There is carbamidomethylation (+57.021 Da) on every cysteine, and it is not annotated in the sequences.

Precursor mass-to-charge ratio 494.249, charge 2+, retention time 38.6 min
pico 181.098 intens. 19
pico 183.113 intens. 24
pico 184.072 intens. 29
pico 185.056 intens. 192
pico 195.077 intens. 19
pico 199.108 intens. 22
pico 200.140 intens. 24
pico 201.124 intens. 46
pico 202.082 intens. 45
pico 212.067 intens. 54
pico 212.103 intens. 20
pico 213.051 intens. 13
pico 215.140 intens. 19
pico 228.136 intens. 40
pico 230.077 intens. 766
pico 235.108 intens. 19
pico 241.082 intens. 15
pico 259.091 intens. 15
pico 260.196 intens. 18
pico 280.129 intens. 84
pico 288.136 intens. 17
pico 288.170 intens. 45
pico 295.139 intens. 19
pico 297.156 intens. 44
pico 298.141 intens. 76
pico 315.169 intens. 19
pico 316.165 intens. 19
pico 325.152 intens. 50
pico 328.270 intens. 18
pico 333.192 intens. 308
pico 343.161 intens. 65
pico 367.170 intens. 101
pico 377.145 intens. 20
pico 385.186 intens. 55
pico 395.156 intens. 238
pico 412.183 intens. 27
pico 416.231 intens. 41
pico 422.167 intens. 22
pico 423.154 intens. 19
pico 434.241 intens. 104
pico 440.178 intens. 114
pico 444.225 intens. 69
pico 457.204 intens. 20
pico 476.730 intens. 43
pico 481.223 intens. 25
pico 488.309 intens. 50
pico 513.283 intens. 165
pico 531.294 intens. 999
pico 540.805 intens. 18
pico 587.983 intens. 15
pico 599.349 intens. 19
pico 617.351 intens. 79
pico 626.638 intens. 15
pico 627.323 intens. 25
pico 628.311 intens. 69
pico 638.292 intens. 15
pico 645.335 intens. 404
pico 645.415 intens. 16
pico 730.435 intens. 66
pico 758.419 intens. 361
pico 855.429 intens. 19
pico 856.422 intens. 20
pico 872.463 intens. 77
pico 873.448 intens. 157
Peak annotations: 333.192 = y2 +WK, 434.241 = y3 +T, 531.294 = y4 +P, 645.335 = y5 +N, 758.419 = y6 +L, 873.448 = y7 +N(+0.98), 230.077 = b2 +NN(+0.98), 343.161 = b3 +L, 457.204 = b4 +N, 316.165 = y2-NH3, 416.231 = y3-H2O, 513.283 = y4-H2O, 627.323 = y5-H2O, 628.311 = y5-NH3, 855.429 = y7-H2O, 856.422 = y7-NH3, 212.067 = b2-H2O, 213.051 = b2-NH3, 325.152 = b3-H2O, 440.178 = b4-NH3, 202.082 = a2, 315.169 = a3, 181.098 = PT-H2O internal, 199.108 = PT internal, 200.140 = LN-CO internal, 212.103 = NP internal, 228.136 = LN internal, 288.136 = TW internal, 385.186 = PTW internal
Potential peptides: {"NN(+0.98)LNPTWK": "75%", "N(+0.98)NLNPTWK": "25%"}
These differ only in where the modification sits.
Protein: Copine-1 (CPNE1, Q99829); Protein positions: 183-190; Organism: Homo sapiens

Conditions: The origin of the sample is Homo sapiens. The sample: run type: fraction series; material: cell lysate tryptic digest; method: 2D SCX-RP UHPLC-MS/MS, short gradients; fraction: SCX 5 mM salt step. The proteins were cleaved with trypsin. Fragment ions were generated by HCD.